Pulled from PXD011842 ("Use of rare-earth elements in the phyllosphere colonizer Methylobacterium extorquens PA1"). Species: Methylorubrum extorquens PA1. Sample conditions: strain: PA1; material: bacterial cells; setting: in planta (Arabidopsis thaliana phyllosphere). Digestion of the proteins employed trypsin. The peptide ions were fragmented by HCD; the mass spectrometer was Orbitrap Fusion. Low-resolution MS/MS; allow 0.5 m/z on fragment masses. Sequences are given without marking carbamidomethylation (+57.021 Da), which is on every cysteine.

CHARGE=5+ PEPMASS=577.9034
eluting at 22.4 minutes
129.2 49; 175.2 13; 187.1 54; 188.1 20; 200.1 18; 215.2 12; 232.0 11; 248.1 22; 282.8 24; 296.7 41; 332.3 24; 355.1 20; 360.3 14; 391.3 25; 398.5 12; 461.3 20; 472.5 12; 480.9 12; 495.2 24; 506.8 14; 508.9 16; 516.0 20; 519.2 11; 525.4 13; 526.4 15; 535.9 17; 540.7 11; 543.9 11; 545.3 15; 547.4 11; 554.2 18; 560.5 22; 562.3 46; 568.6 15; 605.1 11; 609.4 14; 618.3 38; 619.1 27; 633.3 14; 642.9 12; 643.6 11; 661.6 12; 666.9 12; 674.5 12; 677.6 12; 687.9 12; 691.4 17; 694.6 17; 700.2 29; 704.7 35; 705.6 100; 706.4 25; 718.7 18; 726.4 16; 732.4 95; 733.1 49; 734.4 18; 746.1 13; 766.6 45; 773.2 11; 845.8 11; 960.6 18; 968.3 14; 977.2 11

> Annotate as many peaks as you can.
- 175.2: y1 +R
- 232.0: y2 +G
- 360.3: y3 +Q
- 461.3: y4 +T
- 562.3: y5 +T
- 633.3: y6 +A
- 734.4: y7 +T
- 960.6: y9 +PE
- 700.2: y21^3
- 732.4: y22^3 +P
- 495.2: b5
- 248.1: b5^2
- 296.7: b6^2 +P
- 691.4: b7 +V
- 535.9: b11^2
- 545.3: y5-NH3

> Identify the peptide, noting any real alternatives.
TAKPPPVPPANRSDKGPGSAPETATTQGR
Estimated confidence: high, 99%